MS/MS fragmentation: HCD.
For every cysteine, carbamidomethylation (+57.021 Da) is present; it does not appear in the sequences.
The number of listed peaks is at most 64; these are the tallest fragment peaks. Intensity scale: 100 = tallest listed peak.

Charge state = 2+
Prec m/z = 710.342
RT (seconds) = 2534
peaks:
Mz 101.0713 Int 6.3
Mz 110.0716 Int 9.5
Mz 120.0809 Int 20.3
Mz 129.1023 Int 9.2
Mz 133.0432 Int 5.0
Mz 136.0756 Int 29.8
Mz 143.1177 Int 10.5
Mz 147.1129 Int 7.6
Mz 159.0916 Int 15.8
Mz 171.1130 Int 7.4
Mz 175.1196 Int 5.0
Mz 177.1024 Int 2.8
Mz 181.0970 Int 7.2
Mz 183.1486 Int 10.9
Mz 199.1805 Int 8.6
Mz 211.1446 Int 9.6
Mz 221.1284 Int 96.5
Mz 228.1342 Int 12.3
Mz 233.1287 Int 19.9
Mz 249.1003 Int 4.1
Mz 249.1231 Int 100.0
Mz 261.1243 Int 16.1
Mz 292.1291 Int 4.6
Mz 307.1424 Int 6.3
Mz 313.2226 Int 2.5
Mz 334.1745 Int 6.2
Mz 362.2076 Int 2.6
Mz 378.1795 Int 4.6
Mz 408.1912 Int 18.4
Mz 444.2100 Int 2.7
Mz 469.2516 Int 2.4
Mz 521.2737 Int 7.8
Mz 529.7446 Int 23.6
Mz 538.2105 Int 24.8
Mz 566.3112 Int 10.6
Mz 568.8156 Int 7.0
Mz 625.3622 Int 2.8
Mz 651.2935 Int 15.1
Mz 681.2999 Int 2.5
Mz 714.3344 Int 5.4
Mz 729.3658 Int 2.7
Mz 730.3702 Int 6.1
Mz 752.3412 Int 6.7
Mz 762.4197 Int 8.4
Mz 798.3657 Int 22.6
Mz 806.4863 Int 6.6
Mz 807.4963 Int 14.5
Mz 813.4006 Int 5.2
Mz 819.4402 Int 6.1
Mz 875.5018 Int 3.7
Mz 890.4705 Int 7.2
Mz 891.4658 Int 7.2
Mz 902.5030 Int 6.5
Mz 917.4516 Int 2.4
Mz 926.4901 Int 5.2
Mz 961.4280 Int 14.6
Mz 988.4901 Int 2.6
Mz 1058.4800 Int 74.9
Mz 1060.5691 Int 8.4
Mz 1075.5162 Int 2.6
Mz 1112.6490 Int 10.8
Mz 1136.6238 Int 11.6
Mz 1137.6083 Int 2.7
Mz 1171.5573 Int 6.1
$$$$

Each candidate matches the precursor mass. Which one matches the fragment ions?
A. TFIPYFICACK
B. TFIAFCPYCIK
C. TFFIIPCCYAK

A - TFIPYFICACK.

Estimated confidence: confident
Assignments:
120.0809  Imm-F
129.1023  y1-18
133.0432  Imm-C(cam)
136.0756  Imm-Y
147.1129  y1
183.1486  internal IP-28
211.1446  internal IP
221.1284  a2
233.1287  internal PY-28
249.1231  b2
261.1243  internal PY
307.1424  y2
362.2076  b3
378.1795  y3
408.1912  internal PYF
521.2737  internal FIPY
529.7446  y8^2+
538.2105  y4
651.2935  y5
752.3412  internal PYFICA
798.3657  y6
961.4280  y7
1058.4800  y8
1171.5573  y9